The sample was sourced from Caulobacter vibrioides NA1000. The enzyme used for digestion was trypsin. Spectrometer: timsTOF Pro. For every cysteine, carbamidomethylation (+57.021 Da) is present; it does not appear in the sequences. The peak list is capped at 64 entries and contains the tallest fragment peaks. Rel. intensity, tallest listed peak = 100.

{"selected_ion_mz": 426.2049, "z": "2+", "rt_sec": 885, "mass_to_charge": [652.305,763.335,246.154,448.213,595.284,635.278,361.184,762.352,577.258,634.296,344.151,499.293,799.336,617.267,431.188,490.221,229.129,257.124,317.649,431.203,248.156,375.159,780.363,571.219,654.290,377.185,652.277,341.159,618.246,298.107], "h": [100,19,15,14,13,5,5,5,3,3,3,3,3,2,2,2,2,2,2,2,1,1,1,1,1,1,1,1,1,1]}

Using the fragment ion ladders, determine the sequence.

The precursor ion at m/z 426.2049 carries charge 2+, so its neutral mass is 850.395 Da.

Take water plus a proton (19.018) as the start and read the y series from the C-terminus:
y2 246.154: +227.136 = a gap (could be A + R, or L/I + N, or Q + V, in either order)
y3 361.184: +115.030 = D
y4 448.213: +87.029 = S
y5 595.284: +147.071 = F
y6 652.305: +57.021 = G
y7 780.363: +128.058 = Q
Remainder from the last y ion to MH+: 71.04 = A

These singly charged ions give only part of the sequence: AQGFSD(227.136 Da).

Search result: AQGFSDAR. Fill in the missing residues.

AR accounts for the 227.136 gap (calc. 227.138).
Its calculated mass is 850.393 Da, and the precursor gives 850.395.

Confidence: high, 99%
Peak labels:
  246.154 y2
  361.184 y3
  448.213 y4
  595.284 y5
  652.305 y6
  780.363 y7
  257.124 b3
  344.151 y3-17
  431.188 y4-17
  634.296 y6-18
  635.278 y6-17
  317.649 y6-18^2+
  762.352 y7-18
  763.335 y7-17
  229.129 a3